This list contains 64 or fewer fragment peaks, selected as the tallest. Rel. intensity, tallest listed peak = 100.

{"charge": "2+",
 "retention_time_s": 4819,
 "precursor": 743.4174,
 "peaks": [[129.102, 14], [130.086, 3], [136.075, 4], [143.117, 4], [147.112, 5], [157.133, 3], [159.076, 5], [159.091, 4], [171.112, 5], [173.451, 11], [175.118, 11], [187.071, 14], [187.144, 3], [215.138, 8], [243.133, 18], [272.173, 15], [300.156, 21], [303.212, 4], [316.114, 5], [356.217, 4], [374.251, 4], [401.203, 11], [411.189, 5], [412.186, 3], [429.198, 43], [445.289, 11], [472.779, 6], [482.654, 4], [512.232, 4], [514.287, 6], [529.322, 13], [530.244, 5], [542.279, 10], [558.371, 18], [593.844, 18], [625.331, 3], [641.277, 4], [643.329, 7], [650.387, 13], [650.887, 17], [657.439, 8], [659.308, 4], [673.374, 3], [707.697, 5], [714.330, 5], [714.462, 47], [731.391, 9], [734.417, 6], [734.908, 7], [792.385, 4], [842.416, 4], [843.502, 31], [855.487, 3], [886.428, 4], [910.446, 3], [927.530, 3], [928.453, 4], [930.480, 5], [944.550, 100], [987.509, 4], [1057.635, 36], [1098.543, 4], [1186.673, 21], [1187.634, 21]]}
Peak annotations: 159.076 -> a2, 175.118 -> y1, 187.071 -> b2, 187.144 -> IT-CO internal, 215.138 -> IT internal, 243.133 -> EI internal, 300.156 -> b3, 303.212 -> y2, 356.217 -> IEI internal, 374.251 -> y3, 401.203 -> a4, 411.189 -> b4-H2O, 429.198 -> b4, 445.289 -> y4, 472.779 -> y9^2+, 514.287 -> a5, 529.322 -> y10^2+, 542.279 -> b5, 558.371 -> y5, 593.844 -> y11^2+, 643.329 -> b6, 650.387 -> y12^2+, 650.887 -> y12^2+ M+1, 657.439 -> y6, 714.462 -> y7, 734.417 -> precursor-H2O^2+, 734.908 -> precursor-NH3^2+, 843.502 -> y8, 910.446 -> b9-H2O, 927.530 -> y9-NH3, 928.453 -> b9, 944.550 -> y9, 1057.635 -> y10, 1186.673 -> y11
Likeliest peptide: GEIEITEGVIAAKR, probability 99%
Mods: none
Chemical formula: C64H112N18O22
Calculated monoisotopic mass: 1484.8199 Da
Matched intensity: 76%
Bonds covered: 12 of 13
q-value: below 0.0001
Protein's organism: [Clostridium] asparagiforme
Observed mass: 1484.820 Da
Order not shown by the fragments: G1-E2

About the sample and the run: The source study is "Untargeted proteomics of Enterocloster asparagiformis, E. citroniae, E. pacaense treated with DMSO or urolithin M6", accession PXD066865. The sample: material: cell lysate; treatment: vehicle (DMSO); time: 4 h. Protein cleavage by trypsin. MS instrument: Orbitrap Fusion.